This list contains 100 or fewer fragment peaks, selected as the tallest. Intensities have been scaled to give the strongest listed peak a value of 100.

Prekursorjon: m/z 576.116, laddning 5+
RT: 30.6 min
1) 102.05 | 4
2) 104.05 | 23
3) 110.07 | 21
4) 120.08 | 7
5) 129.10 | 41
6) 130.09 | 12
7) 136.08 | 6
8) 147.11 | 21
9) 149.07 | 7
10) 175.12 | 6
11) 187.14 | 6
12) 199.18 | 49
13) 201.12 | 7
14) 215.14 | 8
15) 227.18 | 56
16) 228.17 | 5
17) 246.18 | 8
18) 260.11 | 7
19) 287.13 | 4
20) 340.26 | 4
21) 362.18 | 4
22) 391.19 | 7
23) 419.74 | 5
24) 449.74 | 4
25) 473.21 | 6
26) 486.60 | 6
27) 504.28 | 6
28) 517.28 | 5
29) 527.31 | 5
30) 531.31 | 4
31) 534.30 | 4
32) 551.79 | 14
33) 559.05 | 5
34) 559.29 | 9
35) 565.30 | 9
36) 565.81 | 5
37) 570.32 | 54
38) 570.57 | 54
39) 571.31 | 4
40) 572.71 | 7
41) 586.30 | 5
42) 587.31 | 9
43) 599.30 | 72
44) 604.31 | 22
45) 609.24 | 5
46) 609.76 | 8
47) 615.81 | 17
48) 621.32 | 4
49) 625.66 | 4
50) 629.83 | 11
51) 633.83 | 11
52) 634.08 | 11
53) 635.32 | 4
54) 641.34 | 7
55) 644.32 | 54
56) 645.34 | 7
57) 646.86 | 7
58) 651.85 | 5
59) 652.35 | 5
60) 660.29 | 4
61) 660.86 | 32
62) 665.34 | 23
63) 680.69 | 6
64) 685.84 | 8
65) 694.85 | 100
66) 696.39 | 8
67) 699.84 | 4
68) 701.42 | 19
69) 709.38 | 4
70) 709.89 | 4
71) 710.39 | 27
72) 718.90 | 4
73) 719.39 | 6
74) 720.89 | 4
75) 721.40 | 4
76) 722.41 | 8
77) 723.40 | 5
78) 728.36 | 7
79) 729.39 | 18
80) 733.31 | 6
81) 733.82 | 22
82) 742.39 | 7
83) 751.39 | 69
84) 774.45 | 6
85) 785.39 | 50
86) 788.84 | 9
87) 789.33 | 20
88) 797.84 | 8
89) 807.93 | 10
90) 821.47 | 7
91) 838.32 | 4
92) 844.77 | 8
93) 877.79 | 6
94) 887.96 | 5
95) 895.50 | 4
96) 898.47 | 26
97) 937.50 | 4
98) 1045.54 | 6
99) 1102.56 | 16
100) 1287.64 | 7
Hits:
#1 RVMPDHRLMAIVKAEAYGHGLEGVVK, probability 0.99
PTMs: none | Monoisotopic mass: 2875.5313 Da | Share of listed intensity explained: 31% | Bonds covered: 14 of 25 | Protein: Alanine racemase (Amuc_1850, B2UN53) | Position in protein: 27-52 | Measured neutral mass: 2875.544 Da | Stretches of unproven order: R1-D5, H6-A10, A16-Y17, G20-L21, E22-G23
Ions assigned: {"102.05": "Imm-E", "104.05": "Imm-M", "110.07": "Imm-H", "120.08": "b2-NH3²⁺", "129.10": "y1-H2O", "130.09": "y1-NH3", "136.08": "Imm-Y", "147.11": "y1", "228.17": "y2-H2O", "246.18": "y2", "419.74": "y8²⁺", "486.60": "y14³⁺", "531.31": "y5", "565.30": "y11²⁺", "572.71": "precursor-NH3⁵⁺", "599.30": "b5", "604.31": "b10²⁺", "629.83": "y12²⁺", "651.85": "b11-H2O²⁺", "652.35": "b11-NH3²⁺", "660.86": "b11²⁺", "665.34": "y13²⁺", "701.42": "y7", "710.39": "b12²⁺", "729.39": "y14²⁺", "844.77": "b23³⁺", "877.79": "b24³⁺", "895.50": "y9"}

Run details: The biological material was derived from Akkermansia muciniphila ATCC BAA-835. Conditions of this sample: strain: MucT (ATCC BAA-835); material: cells; medium: basal medium; treatment: vehicle control; time: 21 h. Proteolysis: trypsin. Fragment spectra were generated by HCD and measured on Orbitrap Exploris 480.